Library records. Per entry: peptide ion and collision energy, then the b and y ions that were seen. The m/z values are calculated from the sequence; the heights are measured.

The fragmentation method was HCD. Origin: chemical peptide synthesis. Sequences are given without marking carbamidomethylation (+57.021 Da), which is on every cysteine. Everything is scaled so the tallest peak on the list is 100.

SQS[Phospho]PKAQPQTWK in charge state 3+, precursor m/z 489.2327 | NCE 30
147.113 22 (y1)
216.098 29 (b2)
330.179 52 (y5^2)
333.192 11 (y2)
340.144 5 (b6^2)
383.096 8 (b3)
404.173 5 (b7^2)
434.240 30 (y3)
493.775 6 (y8^2)
542.301 39 (y9^2)
562.298 11 (y4)
608.244 3 (b5)
625.800 22 (y10^2)
659.351 100 (y5)
679.281 12 (b6)
787.410 5 (y6)
807.340 16 (b7)
858.447 19 (y7)

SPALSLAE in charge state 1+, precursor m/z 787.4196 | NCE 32
148.060 3 (y1)
185.092 19 (b2)
219.098 11 (y2)
256.129 100 (b3)
369.213 44 (b4)
419.214 3 (y4)
456.245 31 (b5)
569.329 12 (b6)
640.366 6 (b7)

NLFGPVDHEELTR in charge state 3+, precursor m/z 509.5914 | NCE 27
175.119 2 (y1)
228.134 13 (b2)
375.203 5 (b3)
389.251 2 (y3)
392.701 2 (y6^2)
450.215 3 (y7^2)
518.293 2 (y4)
548.275 26 (y9^2)
576.786 55 (y10^2)
647.336 4 (y5)
650.320 100 (y11^2)
706.862 2 (y12^2)
784.395 6 (y6)
899.422 7 (y7)
998.490 2 (y8)

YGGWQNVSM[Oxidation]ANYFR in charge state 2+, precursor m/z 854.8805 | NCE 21
175.119 13 (y1)
322.187 21 (y2)
464.193 13 (b4)
485.251 15 (y3)
592.251 18 (b5)
599.294 13 (y4)
623.288 5 (y10^2)
670.331 13 (y5)
706.294 5 (b6)
716.327 10 (y11^2)
744.838 13 (y12^2)
773.349 10 (y13^2)
805.363 46 (b7)
817.366 13 (y6)
892.395 3 (b8)
904.398 100 (y7)
1003.467 18 (y8)
1117.510 38 (y9)
1224.510 3 (b11)
1245.568 18 (y10)

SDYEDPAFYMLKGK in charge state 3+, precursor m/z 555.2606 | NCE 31
147.113 10 (y1)
203.066 44 (b2)
204.134 19 (y2)
288.681 2 (y5^2)
332.229 20 (y3)
366.130 8 (b3)
370.212 6 (y6^2)
443.746 5 (y7^2)
445.313 21 (y4)
479.265 3 (y8^2)
495.172 3 (b4)
527.791 100 (y9^2)
576.354 31 (y5)
585.305 35 (y10^2)
610.199 7 (b5)
649.826 19 (y11^2)
707.252 4 (b6)
731.358 27 (y12^2)
739.417 50 (y6)
778.289 10 (b7)
788.871 5 (y13^2)
886.486 37 (y7)
925.357 4 (b8)
957.523 13 (y8)
1054.575 44 (y9)
1169.602 18 (y10)
1298.645 2 (y11)